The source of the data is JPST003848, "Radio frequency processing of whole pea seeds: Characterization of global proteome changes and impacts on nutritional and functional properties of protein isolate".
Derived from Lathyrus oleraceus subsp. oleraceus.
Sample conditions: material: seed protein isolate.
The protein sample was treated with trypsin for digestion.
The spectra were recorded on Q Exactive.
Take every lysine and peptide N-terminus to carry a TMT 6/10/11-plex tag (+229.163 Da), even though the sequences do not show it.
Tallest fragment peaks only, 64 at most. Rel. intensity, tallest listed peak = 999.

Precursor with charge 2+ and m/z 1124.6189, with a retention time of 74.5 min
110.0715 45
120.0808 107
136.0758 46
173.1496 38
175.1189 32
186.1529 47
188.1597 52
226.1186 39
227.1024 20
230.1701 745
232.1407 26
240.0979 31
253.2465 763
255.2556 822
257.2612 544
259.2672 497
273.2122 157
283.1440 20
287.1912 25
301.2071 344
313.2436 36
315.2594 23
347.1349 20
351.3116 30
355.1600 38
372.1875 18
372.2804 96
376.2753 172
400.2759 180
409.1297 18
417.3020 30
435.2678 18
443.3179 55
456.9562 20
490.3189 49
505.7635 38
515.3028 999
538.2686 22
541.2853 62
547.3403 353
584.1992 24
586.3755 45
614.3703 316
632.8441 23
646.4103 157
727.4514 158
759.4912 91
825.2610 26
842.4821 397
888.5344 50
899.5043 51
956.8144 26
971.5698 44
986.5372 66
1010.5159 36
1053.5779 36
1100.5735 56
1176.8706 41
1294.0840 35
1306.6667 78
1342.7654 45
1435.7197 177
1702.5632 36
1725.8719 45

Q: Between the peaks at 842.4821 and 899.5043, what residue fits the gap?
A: The spacing comes out at 57.0222. That corresponds to glycine (G), residue mass 57.0215.

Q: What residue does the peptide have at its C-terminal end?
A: The residue is lysine (K).

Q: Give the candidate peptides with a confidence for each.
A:
1) AVDVLDGSNIM(ox)ELVGNK | very strong, 99%

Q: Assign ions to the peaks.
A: 230.1701 cleaved tag, 273.2122 a1, 301.2071 b1, 372.1875 int GSNI, 372.2804 a2, 376.2753 y1, 400.2759 b2, 490.3189 y2, 515.3028 b3, 547.3403 y3, 586.3755 a4, 614.3703 b4, 646.4103 y4, 727.4514 b5, 759.4912 y5, 842.4821 b6, 888.5344 y6, 899.5043 b7, 971.5698 y7-CH4SO, 986.5372 b8, 1100.5735 b9

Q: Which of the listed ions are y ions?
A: y1, y2, y3, y4, y5 and y6.

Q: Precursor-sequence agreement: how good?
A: Theoretical m/z = 1124.6166, thus error = +2.1 ppm.

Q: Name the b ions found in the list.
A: b1, b2, b3, b4, b5, b6, b7, b8 and b9.

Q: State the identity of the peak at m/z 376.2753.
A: The ion y1 accounts for m/z 376.2753: the last residue (K), charge 1+.